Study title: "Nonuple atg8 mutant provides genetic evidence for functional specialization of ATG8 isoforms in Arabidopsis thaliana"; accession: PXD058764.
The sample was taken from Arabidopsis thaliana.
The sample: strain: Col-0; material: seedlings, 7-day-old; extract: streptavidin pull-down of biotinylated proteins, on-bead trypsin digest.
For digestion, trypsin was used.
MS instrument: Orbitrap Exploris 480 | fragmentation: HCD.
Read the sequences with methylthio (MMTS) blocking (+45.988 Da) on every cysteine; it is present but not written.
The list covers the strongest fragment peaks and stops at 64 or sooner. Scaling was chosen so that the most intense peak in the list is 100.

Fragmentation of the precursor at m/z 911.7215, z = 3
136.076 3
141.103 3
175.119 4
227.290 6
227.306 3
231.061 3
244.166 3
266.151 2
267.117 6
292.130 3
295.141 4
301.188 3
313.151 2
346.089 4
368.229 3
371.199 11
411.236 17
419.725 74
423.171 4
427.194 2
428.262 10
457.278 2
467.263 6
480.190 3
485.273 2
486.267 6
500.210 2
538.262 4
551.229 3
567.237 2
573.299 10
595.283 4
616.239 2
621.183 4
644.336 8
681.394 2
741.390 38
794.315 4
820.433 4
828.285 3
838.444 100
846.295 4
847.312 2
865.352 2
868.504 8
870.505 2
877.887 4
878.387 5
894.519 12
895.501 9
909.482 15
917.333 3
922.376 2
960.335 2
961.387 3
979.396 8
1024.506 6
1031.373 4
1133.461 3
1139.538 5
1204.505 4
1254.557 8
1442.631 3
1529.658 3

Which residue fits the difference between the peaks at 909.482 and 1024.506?
The observed gap, 115.024, agrees with the residue mass of aspartate (D), 115.027.

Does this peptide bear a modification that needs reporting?
Negative.

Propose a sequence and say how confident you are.
MYQGAGGEAGGPGASGMDDDAPPASGGAGPK
Confidence in the match: 0.99

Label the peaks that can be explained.
136.076 (imm Y) | 231.061 (DD internal) | 244.166 (y2) | 266.151 (APP internal) | 267.117 (a2) | 292.130 (YQ internal) | 301.188 (y3) | 313.151 (PGAS internal) | 346.089 (DDD internal) | 371.199 (y9^2+) | 419.725 (y10^2+) | 423.171 (b3) | 480.190 (b4) | 486.267 (y6) | 551.229 (b5) | 573.299 (y7) | 644.336 (y8) | 741.390 (y9) | 794.315 (b8) | 820.433 (y10-H2O) | 838.444 (y10) | 865.352 (b9) | 877.887 (y20^2+) | 878.387 (y20^2+ M+1) | 909.482 (y11) | 922.376 (b10) | 961.387 (b11-H2O) | 979.396 (b11) | 1024.506 (y12) | 1133.461 (b13) | 1139.538 (y13) | 1204.505 (b14) | 1254.557 (y14) | 1442.631 (y16) | 1529.658 (y17)

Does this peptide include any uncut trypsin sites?
No site was missed.

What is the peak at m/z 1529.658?
At m/z 1529.658: y17, corresponding to the last 17 residues (SGMDDDAPPASGGAGPK), charge 1+.

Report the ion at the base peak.
m/z 838.444 corresponds to y10, i.e. the last 10 residues (PPASGGAGPK), charge 1+.

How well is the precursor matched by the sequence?
The calculated m/z comes out at 911.7220, for an error of -0.6 ppm.